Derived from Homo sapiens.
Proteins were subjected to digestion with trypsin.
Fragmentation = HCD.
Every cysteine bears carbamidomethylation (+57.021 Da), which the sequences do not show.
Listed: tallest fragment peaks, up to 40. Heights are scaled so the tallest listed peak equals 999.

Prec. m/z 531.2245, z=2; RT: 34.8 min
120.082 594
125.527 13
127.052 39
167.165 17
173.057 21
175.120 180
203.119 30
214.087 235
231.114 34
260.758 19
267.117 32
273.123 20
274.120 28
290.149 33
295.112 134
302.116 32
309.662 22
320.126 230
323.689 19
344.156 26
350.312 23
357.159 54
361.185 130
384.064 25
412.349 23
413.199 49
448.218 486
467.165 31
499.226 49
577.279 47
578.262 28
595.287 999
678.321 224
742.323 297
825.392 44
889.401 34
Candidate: GDFM[Oxidation]FSADR
Probability correct: 99%
Alternative assignments: none
Monoisotopic mass: 1060.4284 Da
Precursor mass error: +5.7 ppm
Explained intensity: 85%
Bonds covered: 7 of 8
Protein match: Uracil phosphoribosyltransferase homolog (UPRT, Q96BW1)
Residues: 134-142
Taxon: Homo sapiens
Neutral mass: 1060.434 Da
Peak annotations: 175.120 (y1), 290.149 (y2), 361.185 (y3), 448.218 (y4), 595.287 (y5), 742.323 (y6), 889.401 (y7), 173.057 (b2), 320.126 (b3), 467.165 (b4), 273.123 (y2-NH3), 344.156 (y3-NH3), 577.279 (y5-H2O), 578.262 (y5-NH3), 678.321 (y6-CH4SO), 825.392 (y7-CH4SO), 302.116 (b3-H2O), 499.226 (precursor-CH4SO 2+), 267.117 (FM[Oxidation]-CO internal), 295.112 (FM[Oxidation] internal), 120.082 (immonium F)